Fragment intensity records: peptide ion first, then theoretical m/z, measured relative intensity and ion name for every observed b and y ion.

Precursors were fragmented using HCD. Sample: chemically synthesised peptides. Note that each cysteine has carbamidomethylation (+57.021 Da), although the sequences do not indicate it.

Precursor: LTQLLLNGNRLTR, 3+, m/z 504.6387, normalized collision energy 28
649.389/100.0% <y11(2+)>
585.359/65.8% <y10(2+)>
528.817/44.2% <y9(2+)>
699.912/42.7% <y12(2+)>
472.275/25.7% <y8(2+)>
215.139/13.9% <b2>
415.733/10.6% <y7(2+)>
175.119/9.0% <y1>
343.198/4.5% <b3>
456.282/2.9% <b4>
358.712/2.5% <y6(2+)>
389.251/1.4% <y3>
276.167/1.0% <y2>

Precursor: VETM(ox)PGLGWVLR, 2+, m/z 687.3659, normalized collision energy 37
897.531/100.0% <y8>
330.166/41.8% <b3>
229.118/30.5% <b2>
630.372/18.5% <y5>
175.119/13.3% <y1>
800.478/9.6% <y7>
449.269/8.3% <y8(2+)>
743.456/5.9% <y6>
387.271/5.1% <y3>
288.203/5.0% <y2>
573.351/3.7% <y4>
1145.614/1.6% <y10>
1044.566/1.2% <y9>
477.201/0.7% <b4>

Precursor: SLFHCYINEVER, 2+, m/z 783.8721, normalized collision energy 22
610.280/100.0% <y9(2+)>
683.814/79.4% <y10(2+)>
1082.494/53.1% <y8>
922.463/28.7% <y7>
485.251/25.4% <b4>
1219.552/18.1% <y9>
646.315/14.7% <y5>
645.281/10.9% <b5>
759.400/9.6% <y6>
1392.625/8.3% <b11>
921.429/8.1% <b7>
175.119/8.1% <y1>
808.345/6.5% <b6>
201.123/6.2% <b2>
1366.621/6.0% <y10>
740.356/5.9% <y11(2+)>
403.230/5.4% <y3>
1164.514/4.9% <b9>
1263.583/4.6% <b10>
532.273/3.8% <y4>
304.162/3.5% <y2>
348.192/2.6% <b3>
1035.472/2.2% <b8>

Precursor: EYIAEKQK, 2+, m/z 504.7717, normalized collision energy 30
603.346/100.0% <y5>
147.113/64.4% <y1>
716.430/61.5% <y6>
293.113/41.8% <b2>
358.719/24.7% <y6(2+)>
532.309/24.0% <y4>
403.266/19.5% <y3>
440.250/16.3% <y7(2+)>
275.171/10.9% <y2>
302.177/7.9% <y5(2+)>
406.197/6.3% <b3>
879.493/5.1% <y7>
477.234/4.6% <b4>

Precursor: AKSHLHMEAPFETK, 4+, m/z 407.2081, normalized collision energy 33
503.250/100.0% <b9(2+)>
248.160/83.3% <y2>
467.732/81.4% <b8(2+)>
524.271/56.5% <y4>
147.113/55.3% <y1>
621.324/41.1% <y5>
403.211/38.2% <b7(2+)>
337.690/36.0% <b6(2+)>
311.166/32.6% <y5(2+)>
674.373/27.4% <b6>
377.203/27.3% <y3>
200.139/12.5% <b2>
312.157/12.4% <b8(3+)>
537.314/8.9% <b5>
551.777/8.3% <b10(2+)>
424.230/5.6% <b4>
335.836/5.6% <b9(3+)>
692.361/4.9% <y6>
269.161/4.2% <b5(2+)>
934.456/3.6% <b8>
1005.493/3.6% <b9>
805.414/3.1% <b7>
287.171/3.0% <b3>

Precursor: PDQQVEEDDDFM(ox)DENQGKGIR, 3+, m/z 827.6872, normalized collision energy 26
828.352/100.0% <y14(2+)>
957.395/11.7% <y16(2+)>
1006.929/8.1% <y17(2+)>
568.273/5.3% <b5>
469.204/5.2% <b4>
892.873/4.9% <y15(2+)>
341.146/4.7% <b3>
1192.501/3.1% <y20(2+)>
1070.958/2.7% <y18(2+)>
345.224/2.6% <y3>
213.087/2.5% <b2>
655.812/2.3% <y11(2+)>
770.838/2.3% <y13(2+)>
713.325/2.2% <y12(2+)>
175.119/1.9% <y1>
1134.987/1.9% <y19(2+)>
697.315/1.7% <b6>
530.341/1.5% <y5>
451.246/1.5% <y8(2+)>
1016.512/1.4% <y9>
772.442/1.2% <y7>
582.277/1.1% <y10(2+)>
901.485/1.1% <y8>
1171.439/1.1% <b10>
826.358/1.0% <b7>
1056.412/0.7% <b9>
941.385/0.4% <b8>
386.725/0.4% <y7(2+)>
1163.547/0.3% <y10>
508.760/0.3% <y9(2+)>
658.399/0.3% <y6>

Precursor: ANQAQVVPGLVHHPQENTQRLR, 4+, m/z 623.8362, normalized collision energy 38
891.480/100.0% <y15(2+)>
594.655/58.2% <y15(3+)>
571.307/46.7% <y9(2+)>
708.366/43.2% <y11(2+)>
639.837/32.1% <y10(2+)>
175.119/22.4% <y1>
842.953/20.3% <y14(2+)>
314.146/18.8% <b3>
186.087/15.5% <b2>
941.014/15.0% <y16(2+)>
757.900/12.1% <y12(2+)>
814.442/8.7% <y13(2+)>
472.580/8.4% <y11(3+)>
990.548/8.3% <y17(2+)>
562.305/7.8% <y14(3+)>
1141.607/7.8% <y9>
385.183/6.3% <b4>
627.678/5.1% <y16(3+)>
381.207/3.6% <y9(3+)>

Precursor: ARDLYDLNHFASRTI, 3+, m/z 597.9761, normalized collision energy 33
694.388/100.0% <y6>
547.320/89.3% <y5>
734.347/87.0% <b6>
961.474/81.1% <b8>
416.227/49.8% <y7(2+)>
549.770/35.5% <b9(2+)>
831.447/23.0% <y7>
847.431/19.1% <b7>
476.283/15.1% <y4>
529.791/11.1% <y9(2+)>
473.249/11.1% <y8(2+)>
945.490/9.1% <y8>
623.304/8.5% <b10(2+)>
619.320/6.6% <b5>
782.891/4.6% <y13(2+)>
1098.533/3.7% <b9>
367.677/3.5% <b6(2+)>
658.823/3.5% <b11(2+)>
343.172/3.0% <b3>
132.102/2.9% <y1>
587.304/2.8% <y10(2+)>
228.146/2.8% <b2>
668.836/2.5% <y11(2+)>
389.251/2.2% <y3>
725.378/2.0% <y12(2+)>
702.339/1.7% <b12(2+)>
233.150/1.6% <y2>
424.219/0.9% <b7(2+)>

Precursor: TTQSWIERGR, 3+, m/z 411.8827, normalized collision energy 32
516.273/100.0% <y8(2+)>
452.243/84.9% <y7(2+)>
566.797/49.3% <y9(2+)>
408.727/20.4% <y6(2+)>
517.284/18.6% <y4>
203.103/12.4% <b2>
315.688/11.2% <y5(2+)>
194.624/8.5% <y3(2+)>
232.140/7.5% <y2>
388.242/7.0% <y3>
259.146/5.4% <y4(2+)>
630.368/4.4% <y5>
903.480/2.9% <y7>
816.448/1.9% <y6>
530.265/0.4% <b9(2+)>

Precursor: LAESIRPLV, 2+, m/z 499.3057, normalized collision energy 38
813.483/100.0% <y7>
884.520/70.5% <y8>
684.440/67.6% <y6>
185.128/38.0% <b2>
328.223/20.3% <y3>
484.324/16.9% <y4>
597.408/14.7% <y5>
118.086/4.1% <y1>
767.441/3.0% <b7>
231.170/3.0% <y2>
670.388/3.0% <b6>
314.171/2.4% <b3>
401.203/1.6% <b4>
335.698/0.5% <b6(2+)>
880.525/0.5% <b8>

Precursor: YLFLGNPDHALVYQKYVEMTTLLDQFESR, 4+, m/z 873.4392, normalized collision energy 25
781.348/100.0% <y6>
894.432/75.9% <y7>
277.155/51.4% <b2>
666.321/33.0% <y5>
424.223/27.3% <b3>
538.262/26.2% <y4>
1072.201/22.6% <y27(3+)>
1007.516/22.3% <y8>
1108.563/15.2% <y9>
1340.700/14.5% <b12>
262.151/14.1% <y2>
1242.617/12.5% <b21(2+)>
391.194/12.0% <y3>
1076.025/11.3% <y17(2+)>
1076.049/11.3% <b18(2+)>
1209.611/11.3% <y10>
1141.569/10.0% <b19(2+)>
985.483/8.2% <y25(3+)>
966.476/8.0% <y24(3+)>
1023.178/7.5% <y26(3+)>
447.719/7.0% <y7(2+)>
1011.528/6.5% <b17(2+)>
1469.694/6.4% <y12>
504.261/5.8% <y8(2+)>
537.307/5.8% <b4>
175.119/5.5% <y1>
1355.701/5.5% <b23(2+)>
1192.093/5.4% <b20(2+)>
1631.822/5.4% <b14>
1299.159/5.0% <b22(2+)>
1128.547/4.7% <b10>
1503.763/4.7% <b13>
1217.620/4.5% <y20(2+)>
621.319/4.5% <b11(2+)>
1241.631/4.4% <b11>
930.464/4.1% <y15(2+)>
761.382/3.7% <b19(3+)>
670.854/3.5% <b12(2+)>
708.372/3.4% <b6>
994.493/3.3% <y16(2+)>
805.424/3.1% <b7>
735.351/2.5% <y12(2+)>
961.994/2.4% <b16(2+)>